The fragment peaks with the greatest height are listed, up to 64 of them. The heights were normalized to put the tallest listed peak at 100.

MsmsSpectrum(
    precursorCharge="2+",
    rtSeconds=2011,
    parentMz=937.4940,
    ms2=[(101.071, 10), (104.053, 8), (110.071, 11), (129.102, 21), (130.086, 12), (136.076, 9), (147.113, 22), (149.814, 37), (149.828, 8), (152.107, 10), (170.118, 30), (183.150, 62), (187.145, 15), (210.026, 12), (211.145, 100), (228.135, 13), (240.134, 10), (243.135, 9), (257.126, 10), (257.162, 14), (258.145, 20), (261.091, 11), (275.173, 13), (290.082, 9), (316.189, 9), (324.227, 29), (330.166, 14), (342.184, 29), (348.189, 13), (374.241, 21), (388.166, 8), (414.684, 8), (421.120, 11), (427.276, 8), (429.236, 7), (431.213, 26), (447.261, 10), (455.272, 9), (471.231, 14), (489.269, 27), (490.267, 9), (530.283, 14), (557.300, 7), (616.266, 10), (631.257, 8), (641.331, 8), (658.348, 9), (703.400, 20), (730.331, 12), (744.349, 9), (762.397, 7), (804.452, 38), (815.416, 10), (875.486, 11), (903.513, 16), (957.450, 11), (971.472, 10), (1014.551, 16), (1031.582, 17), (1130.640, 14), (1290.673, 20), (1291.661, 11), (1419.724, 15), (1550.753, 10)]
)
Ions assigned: {"y1 +K": 147.113, "y2 +Q": 275.173, "y3 +V": 374.241, "y4 +D": 489.269, "y5 +K[+86.0368]": 703.400, "y6 +T": 804.452, "y7 +V": 903.513, "y8 +Q": 1031.582, "y9 +V": 1130.640, "y10 +C[+57.0215]": 1290.673, "y11 +E": 1419.724, "y12 +M": 1550.753, "b2 +LP": 211.145, "b3 +L": 324.227, "b4 +M": 455.272, "b6 +EC[+57.0215]": 744.349, "b8 +VQ": 971.472, "y1-18": 129.102, "y1-17": 130.086, "y2-18": 257.162, "y2-17": 258.145, "y8-17": 1014.551, "a2": 183.150, "a4": 427.276, "internal VQ": 228.135, "internal ME": 261.091, "internal EC[+57.0215]": 290.082, "internal TK[+86.0368]": 316.189, "internal K[+86.0368]D": 330.166, "internal PLM": 342.184, "internal C[+57.0215]VQ": 388.166, "internal MEC[+57.0215]": 421.120, "internal K[+86.0368]DV": 429.236, "internal TK[+86.0368]D": 431.213, "internal PLME": 471.231, "internal VTK[+86.0368]D": 530.283, "internal PLMEC[+57.0215]": 631.257, "internal PLMEC[+57.0215]V": 730.331, "Imm-Q": 101.071, "Imm-M": 104.053}
Top hit: LPLMEC[+57.0215]VQVTK[+86.0368]DVQK
Reliability: fairly confident, 90%
Runners-up: n/a
Modified residues: carbamidomethylation on C6 and hydroxyisobutyrylation on K11
Molecular formula: C81H140N20O26S2
Calculated mass: 1872.9689 Da
Mass error: +2.4 ppm
Matched intensity: 72%
Bond coverage: 13 of 14
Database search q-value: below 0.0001
From protein: ATP-dependent 6-phosphofructokinase, liver type (Pfkl, P12382)
Position in protein: 346-360
Taxon: Mus musculus
Neutral mass: 1872.973 Da

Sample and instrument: Taxonomy: Mus musculus. The digesting enzyme was trypsin. Tandem mass spectra were obtained on Q Exactive Plus by means of HCD fragmentation.